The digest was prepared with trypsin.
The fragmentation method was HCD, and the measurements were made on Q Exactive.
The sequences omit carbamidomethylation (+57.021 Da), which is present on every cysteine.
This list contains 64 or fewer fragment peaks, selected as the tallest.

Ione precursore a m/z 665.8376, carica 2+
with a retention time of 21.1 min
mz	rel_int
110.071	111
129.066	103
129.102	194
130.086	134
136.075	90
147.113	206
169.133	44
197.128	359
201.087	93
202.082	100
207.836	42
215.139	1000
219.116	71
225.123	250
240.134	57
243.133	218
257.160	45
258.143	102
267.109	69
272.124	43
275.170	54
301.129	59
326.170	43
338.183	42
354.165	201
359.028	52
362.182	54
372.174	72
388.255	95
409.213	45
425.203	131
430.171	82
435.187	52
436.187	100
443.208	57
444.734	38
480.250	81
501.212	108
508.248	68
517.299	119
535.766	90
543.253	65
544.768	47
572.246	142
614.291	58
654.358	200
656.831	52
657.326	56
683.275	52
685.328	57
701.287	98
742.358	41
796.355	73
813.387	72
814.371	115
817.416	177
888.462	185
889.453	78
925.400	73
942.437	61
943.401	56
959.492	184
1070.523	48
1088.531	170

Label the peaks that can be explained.
147.113 (y1 +K), 275.170 (y2 +Q), 388.255 (y3 +L), 517.299 (y4 +E), 654.358 (y5 +H), 817.416 (y6 +Y), 409.213 (y6 2+), 888.462 (y7 +A), 444.734 (y7 2+), 959.492 (y8 +A), 480.250 (y8 2+), 1088.531 (y9 +E), 544.768 (y9 2+), 243.133 (b2 +EI), 372.174 (b3 +E), 443.208 (b4 +A), 814.371 (b7 +AYH), 943.401 (b8 +E), 129.102 (y1-H2O), 130.086 (y1-NH3), 257.160 (y2-H2O), 258.143 (y2-NH3), 1070.523 (y9-H2O), 535.766 (y9-H2O 2+), 225.123 (b2-H2O), 354.165 (b3-H2O), 425.203 (b4-H2O), 796.355 (b7-H2O), 925.400 (b8-H2O), 215.139 (a2), 656.831 (parent-H2O 2+), 657.326 (parent-NH3 2+), 201.087 (internal-EA), 267.109 (internal-HE), 272.124 (internal-EAA), 301.129 (internal-YH), 430.171 (internal-YHE), 435.187 (internal-EAAY), 508.248 (internal-HELQ), 543.253 (internal-YHEL), 110.071 (imm. H), 136.075 (imm. Y)

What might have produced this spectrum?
{"EIEAAYHELQK": "99%"}

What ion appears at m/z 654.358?
m/z 654.358 is y5: the last 5 residues (HELQK), charge 1+.

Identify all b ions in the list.
b2, b3, b4, b7 and b8.

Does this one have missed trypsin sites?
There are none.